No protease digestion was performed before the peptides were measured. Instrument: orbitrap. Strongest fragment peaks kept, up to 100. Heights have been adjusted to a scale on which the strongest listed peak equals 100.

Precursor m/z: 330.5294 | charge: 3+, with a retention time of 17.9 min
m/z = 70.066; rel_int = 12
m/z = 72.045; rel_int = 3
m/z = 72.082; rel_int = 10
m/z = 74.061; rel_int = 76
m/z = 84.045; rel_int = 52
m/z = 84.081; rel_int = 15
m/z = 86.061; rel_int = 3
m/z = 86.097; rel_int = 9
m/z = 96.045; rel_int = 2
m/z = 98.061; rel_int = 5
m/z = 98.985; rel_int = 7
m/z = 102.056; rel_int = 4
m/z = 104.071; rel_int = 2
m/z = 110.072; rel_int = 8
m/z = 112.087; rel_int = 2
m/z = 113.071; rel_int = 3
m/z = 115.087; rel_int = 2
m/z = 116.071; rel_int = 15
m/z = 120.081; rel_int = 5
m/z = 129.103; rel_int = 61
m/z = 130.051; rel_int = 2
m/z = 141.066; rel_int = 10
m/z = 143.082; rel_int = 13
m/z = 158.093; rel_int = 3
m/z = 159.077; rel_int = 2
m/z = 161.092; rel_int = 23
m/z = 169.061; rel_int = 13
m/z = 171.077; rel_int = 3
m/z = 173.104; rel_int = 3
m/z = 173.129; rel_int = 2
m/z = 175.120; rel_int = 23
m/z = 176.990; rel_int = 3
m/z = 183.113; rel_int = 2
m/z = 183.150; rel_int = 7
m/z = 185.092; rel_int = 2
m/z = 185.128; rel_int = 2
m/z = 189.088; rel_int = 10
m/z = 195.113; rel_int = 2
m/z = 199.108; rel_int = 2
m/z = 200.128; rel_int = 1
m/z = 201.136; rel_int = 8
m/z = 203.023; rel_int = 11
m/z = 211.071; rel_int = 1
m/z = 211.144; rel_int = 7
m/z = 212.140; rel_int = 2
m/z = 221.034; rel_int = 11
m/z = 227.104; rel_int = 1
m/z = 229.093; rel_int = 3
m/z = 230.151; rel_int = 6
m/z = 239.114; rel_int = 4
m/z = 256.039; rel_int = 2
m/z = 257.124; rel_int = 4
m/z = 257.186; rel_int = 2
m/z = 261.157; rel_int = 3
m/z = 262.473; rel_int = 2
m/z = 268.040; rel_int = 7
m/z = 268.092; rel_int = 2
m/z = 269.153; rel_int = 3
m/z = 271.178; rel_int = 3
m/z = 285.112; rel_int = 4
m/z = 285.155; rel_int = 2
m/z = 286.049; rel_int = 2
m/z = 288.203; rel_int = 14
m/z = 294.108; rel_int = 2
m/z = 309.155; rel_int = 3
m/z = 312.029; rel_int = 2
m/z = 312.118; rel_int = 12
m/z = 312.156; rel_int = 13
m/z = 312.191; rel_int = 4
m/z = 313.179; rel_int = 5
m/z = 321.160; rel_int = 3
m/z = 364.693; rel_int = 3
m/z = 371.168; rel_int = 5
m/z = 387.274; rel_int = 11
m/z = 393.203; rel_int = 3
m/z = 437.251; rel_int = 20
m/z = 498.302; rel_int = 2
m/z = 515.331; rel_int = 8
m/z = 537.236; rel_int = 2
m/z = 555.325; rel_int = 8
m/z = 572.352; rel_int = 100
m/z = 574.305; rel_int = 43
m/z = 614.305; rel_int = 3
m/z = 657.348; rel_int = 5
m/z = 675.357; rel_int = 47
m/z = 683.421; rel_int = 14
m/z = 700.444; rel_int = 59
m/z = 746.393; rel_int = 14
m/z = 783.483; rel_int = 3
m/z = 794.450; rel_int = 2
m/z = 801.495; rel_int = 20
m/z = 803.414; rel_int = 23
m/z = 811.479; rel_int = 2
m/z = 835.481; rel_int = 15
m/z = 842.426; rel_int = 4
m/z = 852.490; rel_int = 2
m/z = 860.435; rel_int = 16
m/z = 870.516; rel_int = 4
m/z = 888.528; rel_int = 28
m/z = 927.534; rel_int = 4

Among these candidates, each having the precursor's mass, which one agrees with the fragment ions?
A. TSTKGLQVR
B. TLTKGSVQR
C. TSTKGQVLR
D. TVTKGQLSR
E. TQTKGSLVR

C, TSTKGQVLR. In terms of matched b and y ions, the counts are 7 for A, 2 for B, 9 for C, 2 for D and 3 for E.

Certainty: 99%
Peaks accounted for: 572.352 y5 | 74.061 a1 | 700.444 y6 | 84.045 Q-NH3 immonium | 888.528 y8 | 161.092 a2 | 175.120 y1 | 801.495 y7 | 84.081 K-NH3 immonium | 683.421 y6-NH3 | 288.203 y2 | 387.274 y3 | 189.088 b2 | 72.082 V immonium | 86.097 L/I immonium | 555.325 y5-NH3 | 515.331 y4 | 230.151 TK internal | 870.516 y8-H2O | 783.483 y7-H2O | 271.178 y2-NH3 | 158.093 y1-NH3 | 171.077 b2-H2O | 212.140 TK-H2O internal | 112.087 R-NH3 immonium | 498.302 y4-NH3 | 285.155 GQV internal